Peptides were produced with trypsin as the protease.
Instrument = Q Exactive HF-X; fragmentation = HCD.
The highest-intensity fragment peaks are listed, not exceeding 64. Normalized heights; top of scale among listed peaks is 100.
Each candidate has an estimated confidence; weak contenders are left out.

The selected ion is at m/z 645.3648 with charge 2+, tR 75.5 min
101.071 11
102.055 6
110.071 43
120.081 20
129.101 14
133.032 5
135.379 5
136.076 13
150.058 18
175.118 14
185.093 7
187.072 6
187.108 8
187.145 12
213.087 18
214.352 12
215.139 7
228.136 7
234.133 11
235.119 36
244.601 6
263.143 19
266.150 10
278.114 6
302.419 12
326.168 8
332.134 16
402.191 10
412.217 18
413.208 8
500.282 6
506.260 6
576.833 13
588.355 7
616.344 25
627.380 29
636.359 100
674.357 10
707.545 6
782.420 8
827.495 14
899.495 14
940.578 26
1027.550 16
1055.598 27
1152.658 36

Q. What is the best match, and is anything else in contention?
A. HPDLSIPELLR (99%)

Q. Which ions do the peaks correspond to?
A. precursor-H2O^2 (636.359) | immonium H (110.071) | b2 (235.119) | y10 (1152.658) | y5 (627.380) | y9 (1055.598) | y8 (940.578) | internal PD (213.087) | b3-H2O (332.134) | y1 (175.118) | y7 (827.495) | y10^2 (576.833) | internal PDL (326.168) | internal PD-CO (185.093) | immonium E (102.055)

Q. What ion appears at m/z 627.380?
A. m/z 627.380 is labelled y5, which refers to the last 5 residues (PELLR), charge 1+.

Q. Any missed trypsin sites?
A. Zero.

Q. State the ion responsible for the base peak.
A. m/z 636.359, ion precursor-H2O^2, the whole peptide after loss of water.